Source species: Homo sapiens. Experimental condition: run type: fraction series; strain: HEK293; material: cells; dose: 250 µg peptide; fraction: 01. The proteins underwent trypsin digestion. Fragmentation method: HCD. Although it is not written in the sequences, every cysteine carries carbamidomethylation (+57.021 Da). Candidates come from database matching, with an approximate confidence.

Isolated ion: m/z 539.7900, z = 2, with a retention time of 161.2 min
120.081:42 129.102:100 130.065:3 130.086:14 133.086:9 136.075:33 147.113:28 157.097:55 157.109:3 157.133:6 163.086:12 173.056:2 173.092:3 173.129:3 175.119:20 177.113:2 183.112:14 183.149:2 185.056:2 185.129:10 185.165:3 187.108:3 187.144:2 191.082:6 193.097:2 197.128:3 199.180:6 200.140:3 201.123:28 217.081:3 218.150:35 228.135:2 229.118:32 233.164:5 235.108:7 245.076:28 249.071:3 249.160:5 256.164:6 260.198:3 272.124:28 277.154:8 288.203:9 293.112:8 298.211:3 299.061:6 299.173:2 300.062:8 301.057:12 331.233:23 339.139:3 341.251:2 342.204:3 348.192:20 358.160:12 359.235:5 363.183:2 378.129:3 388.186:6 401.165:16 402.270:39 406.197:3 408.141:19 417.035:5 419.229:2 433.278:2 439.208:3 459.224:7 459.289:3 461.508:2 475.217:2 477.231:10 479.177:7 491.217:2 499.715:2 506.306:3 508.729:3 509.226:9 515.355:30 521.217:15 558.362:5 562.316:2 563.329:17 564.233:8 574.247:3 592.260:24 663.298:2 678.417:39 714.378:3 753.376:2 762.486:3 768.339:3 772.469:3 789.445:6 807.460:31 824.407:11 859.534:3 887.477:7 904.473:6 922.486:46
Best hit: (carb)-LDEYIAIAK
Estimated confidence: 99%
Modified residues: carbamylation on the N-terminus; Chemical formula: C49H79N11O16; Calculated mass: 1077.5706 Da; Error: -4.8 ppm; Share of listed intensity explained: 63%; Measured neutral mass: 1077.565 Da
Fragment ions:
a1: 129.102
y1-17: 130.086
immonium Y: 136.075
y1: 147.113
b1: 157.097
internal-IA-28: 157.133
internal-IA: 185.129
y2-18: 200.140
y2-17: 201.123
internal-DE-28: 217.081
y2: 218.150
internal-DE: 245.076
internal-YI-28: 249.160
internal-AIA: 256.164
b2: 272.124
internal-YI: 277.154
internal-EY: 293.112
internal-IAI: 298.211
y3: 331.233
internal-YIA: 348.192
internal-EYI-18: 388.186
b3: 401.165
y4: 402.270
internal-EYI: 406.197
internal-DEY: 408.141
internal-EYIA: 477.231
y5: 515.355
b4: 564.233
y6: 678.417
y7-18: 789.445
y7: 807.460
y8-18: 904.473
y8: 922.486